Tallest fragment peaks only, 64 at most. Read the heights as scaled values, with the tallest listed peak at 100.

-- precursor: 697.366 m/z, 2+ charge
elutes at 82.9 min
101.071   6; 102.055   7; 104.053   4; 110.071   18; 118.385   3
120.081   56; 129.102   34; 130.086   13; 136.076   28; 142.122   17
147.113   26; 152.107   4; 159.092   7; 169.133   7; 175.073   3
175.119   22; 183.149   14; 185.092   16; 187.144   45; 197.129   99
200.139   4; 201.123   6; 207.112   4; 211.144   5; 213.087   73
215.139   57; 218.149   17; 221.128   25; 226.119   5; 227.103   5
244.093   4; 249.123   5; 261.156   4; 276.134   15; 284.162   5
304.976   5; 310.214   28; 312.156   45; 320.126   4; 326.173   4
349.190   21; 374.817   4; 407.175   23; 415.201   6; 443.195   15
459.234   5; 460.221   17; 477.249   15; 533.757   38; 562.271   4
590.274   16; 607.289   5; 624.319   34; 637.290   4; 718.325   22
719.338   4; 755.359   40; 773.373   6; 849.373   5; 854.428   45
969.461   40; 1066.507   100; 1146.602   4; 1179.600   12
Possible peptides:
- LTLPDVMFQMAK, probability 99%
Modifications: none
Monoisotopic mass: 1392.7145 Da
Matched intensity: 80%
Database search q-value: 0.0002
Protein: Fibronectin type III-like domain-containing protein (DPMN_050007, A0A9D4HLU8)
Neutral mass: 1392.717 Da
Peaks accounted for: 1066.51 = y9 | 197.13 = b2-H2O | 213.09 = internal-PD | 215.14 = b2 | 120.08 = immonium F | 312.16 = internal-PDV | 187.14 = a2 | 854.43 = y7 | 755.36 = y6 | 969.46 = y8 | 533.76 = y9^2 | 129.10 = y1-H2O | 624.32 = y5 | 310.21 = b3-H2O | 147.11 = y1 | 407.18 = internal-MFQ | 718.33 = internal-PDVMFQ | 349.19 = y3 | 460.22 = y4-NH3 | 218.15 = y2 | 185.09 = internal-PD-CO | 443.20 = internal-PDVM | 276.13 = internal-FQ | 477.25 = y4 | 183.15 = internal-LP-CO | 130.09 = y1-NH3 | 1179.60 = y10 | 201.12 = y2-NH3 | 101.07 = immonium Q | 211.14 = internal-LP | 607.29 = y5-NH3 | 200.14 = y2-H2O | 104.05 = immonium M | 326.17 = internal-LPD

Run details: The sample was sourced from Dreissena polymorpha. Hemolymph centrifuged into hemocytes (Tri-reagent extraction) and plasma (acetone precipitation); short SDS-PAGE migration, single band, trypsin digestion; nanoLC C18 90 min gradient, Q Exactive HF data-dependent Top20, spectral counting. Digest: trypsin. Spectra were acquired on Q Exactive HF.